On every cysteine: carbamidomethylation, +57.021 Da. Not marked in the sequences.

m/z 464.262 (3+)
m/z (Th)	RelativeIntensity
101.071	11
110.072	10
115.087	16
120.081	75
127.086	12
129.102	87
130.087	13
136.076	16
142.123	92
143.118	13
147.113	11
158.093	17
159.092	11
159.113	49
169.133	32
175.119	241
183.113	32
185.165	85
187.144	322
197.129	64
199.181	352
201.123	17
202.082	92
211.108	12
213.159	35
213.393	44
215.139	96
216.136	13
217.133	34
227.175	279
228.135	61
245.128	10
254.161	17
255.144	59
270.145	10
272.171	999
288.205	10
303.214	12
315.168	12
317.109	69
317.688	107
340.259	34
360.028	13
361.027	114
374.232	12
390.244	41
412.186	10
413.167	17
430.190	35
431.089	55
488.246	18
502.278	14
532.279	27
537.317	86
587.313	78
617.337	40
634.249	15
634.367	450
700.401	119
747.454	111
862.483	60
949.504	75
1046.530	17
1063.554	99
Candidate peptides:
1. ITLNSDIPFSKR [99%]
Modifications: none; Elemental formula: C62H103N17O19; Calculated monoisotopic mass: 1389.7616 Da; Share of listed intensity explained: 40%; Source protein: Large ribosomal subunit protein eL22 (DPMN_129218, A0A9D4K0B8); Position in protein: 76-87; Stretches of unproven order: I1-T2
Peak annotations: 175.119 [y1+] | 303.214 [y2+] | 390.244 [y3+] | 537.317 [y4+] | 634.367 [y5+] | 317.688 [y5++] | 747.454 [y6+] | 374.232 [y6++] | 862.483 [y7+] | 949.504 [y8+] | 1063.554 [y9+] | 532.279 [y9++] | 215.139 [b2+] | 158.093 [y1-NH3+] | 617.337 [y5-NH3+] | 1046.530 [y9-NH3+] | 197.129 [b2-H2O+] | 187.144 [a2+] | 315.168 [LNS internal] | 317.109 [NSD internal] | 120.081 [immonium F]

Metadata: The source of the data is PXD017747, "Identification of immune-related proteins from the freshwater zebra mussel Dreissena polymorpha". The sample analysed here came from Dreissena polymorpha. The sample was digested using trypsin. Source instrument: Q Exactive HF.